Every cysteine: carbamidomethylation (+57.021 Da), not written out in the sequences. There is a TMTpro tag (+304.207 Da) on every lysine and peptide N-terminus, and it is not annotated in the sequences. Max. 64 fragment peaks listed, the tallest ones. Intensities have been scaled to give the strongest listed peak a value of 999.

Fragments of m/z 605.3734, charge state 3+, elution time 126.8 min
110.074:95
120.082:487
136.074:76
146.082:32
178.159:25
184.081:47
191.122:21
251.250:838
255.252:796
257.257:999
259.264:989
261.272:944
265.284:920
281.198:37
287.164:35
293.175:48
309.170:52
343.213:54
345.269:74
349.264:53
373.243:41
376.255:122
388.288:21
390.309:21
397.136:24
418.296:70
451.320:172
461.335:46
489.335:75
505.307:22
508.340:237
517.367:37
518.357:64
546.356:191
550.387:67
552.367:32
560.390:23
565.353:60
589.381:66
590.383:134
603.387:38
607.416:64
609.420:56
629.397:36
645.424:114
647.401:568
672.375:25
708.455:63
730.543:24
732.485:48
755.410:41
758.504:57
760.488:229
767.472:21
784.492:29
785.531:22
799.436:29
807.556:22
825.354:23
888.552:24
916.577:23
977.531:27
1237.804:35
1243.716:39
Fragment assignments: b4 (647.40), immonium F (120.08), y2 (508.34), b5 (760.49), y1 (451.32), b3 (590.38), b1 (376.26), b2 (489.34), y3 (607.42), y4 (708.46), a2 (461.34), b4-H2O (629.40), b6 (888.55)
What it could be:
1. AITGIQAFTVGK 99%
Molecular formula: C71[13C]14H142N16[15N]4O22
Calculated mass: 1813.0959 Da
Measured neutral mass: 1813.098 Da
Order taken from the database: A7-F8

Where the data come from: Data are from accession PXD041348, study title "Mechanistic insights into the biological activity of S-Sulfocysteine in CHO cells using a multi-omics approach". Source organism: Cricetulus griseus. Conditions of this sample: run type: fraction series; strain: CHO-K1 GS; material: cells; extract: tryptic peptides, high pH reversed-phase fraction; fraction: fraction 4. Protease used: trypsin. Instrument for these spectra: timsTOF Pro.